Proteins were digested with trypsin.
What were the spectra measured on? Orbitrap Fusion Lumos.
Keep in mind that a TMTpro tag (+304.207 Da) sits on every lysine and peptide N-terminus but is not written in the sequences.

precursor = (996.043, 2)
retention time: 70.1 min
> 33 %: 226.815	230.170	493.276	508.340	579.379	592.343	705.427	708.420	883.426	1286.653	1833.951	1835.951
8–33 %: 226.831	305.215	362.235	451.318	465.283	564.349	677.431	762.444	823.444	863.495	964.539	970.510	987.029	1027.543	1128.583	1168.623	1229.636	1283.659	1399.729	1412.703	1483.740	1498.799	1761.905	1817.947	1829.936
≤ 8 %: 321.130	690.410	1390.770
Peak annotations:
451.318,y1
508.340,y2
579.379,y3
708.420,y4
823.444,y5
970.510,y6
1027.543,y7
1128.583,y8
1229.636,y9
1286.653,y10
1399.729,y11
1498.799,y12
362.235,b1
493.276,b2
592.343,b3
705.427,b4
762.444,b5
863.495,b6
964.539,b7
1168.623,b9
1283.659,b10
1412.703,b11
1483.740,b12
690.410,y4-H2O
465.283,a2
564.349,a3
677.431,a4
987.029,precursor-H2O(2+)
305.215,tag ion
Peptide candidates:
#1 GMVIGTTGFDEAGK 99%
Formula: C75[13C]14H145N17[15N]4O27S
Calculated monoisotopic mass: 1990.0691 Da
Observed mass: 1990.071 Da
Residues the ladder does not order: none